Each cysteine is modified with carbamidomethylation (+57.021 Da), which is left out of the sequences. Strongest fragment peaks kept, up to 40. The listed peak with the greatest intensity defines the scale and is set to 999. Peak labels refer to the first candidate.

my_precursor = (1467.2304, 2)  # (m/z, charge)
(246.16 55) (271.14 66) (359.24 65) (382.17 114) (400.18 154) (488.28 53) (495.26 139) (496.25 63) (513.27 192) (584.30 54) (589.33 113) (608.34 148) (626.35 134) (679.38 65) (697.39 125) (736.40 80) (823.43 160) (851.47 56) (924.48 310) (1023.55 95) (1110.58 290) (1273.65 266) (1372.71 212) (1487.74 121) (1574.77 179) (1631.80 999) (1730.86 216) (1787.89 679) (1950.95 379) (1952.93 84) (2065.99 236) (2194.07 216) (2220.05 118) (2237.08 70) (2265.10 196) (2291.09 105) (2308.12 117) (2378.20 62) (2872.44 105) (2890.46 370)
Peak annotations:
y2	246.16
y3	359.24
y4	488.28
y5	589.33
y6	736.40
y7	823.43
y8	924.48
y9	1023.55
y10	1110.58
y11	1273.65
y12	1372.71
y13	1487.74
y14	1574.77
y15	1631.80
y16	1730.86
y17	1787.89
y18	1950.95
y19	2065.99
y20	2237.08
y21	2308.12
b4	400.18
b5	513.27
b6	626.35
b7	697.39
y20-NH3	2220.05
y21-NH3	2291.09
b4-H2O	382.17
b5-H2O	495.26
b6-H2O	608.34
b7-H2O	679.38
b8-NH3	851.47
internal AAQ	271.14
Proposed sequence: EAAQILAK(carb)DYGVGSDVYSVTSFTELAR - probable
PTMs: carbamylation on K8
Theoretical neutral mass: 2932.4454 Da
Matched intensity: 84%
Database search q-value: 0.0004
Neutral mass: 2932.446 Da
Stretches of unproven order: E1-Q4, A26-R27

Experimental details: The sample was taken from Enterobacter cloacae. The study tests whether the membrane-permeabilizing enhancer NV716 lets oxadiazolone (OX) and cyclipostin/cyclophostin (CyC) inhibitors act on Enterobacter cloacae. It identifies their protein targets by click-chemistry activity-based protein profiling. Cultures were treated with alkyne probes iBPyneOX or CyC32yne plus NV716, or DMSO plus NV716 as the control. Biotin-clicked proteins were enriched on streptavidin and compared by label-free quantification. Sample details: strain: ATCC 23355; material: cell lysate; extract: streptavidin enrichment of click-labelled proteins. Digested with trypsin. For these measurements the instrument was Q Exactive Plus. The peak lists were processed by MaxQuant, which moves fragments of known charge to their 1+ m/z.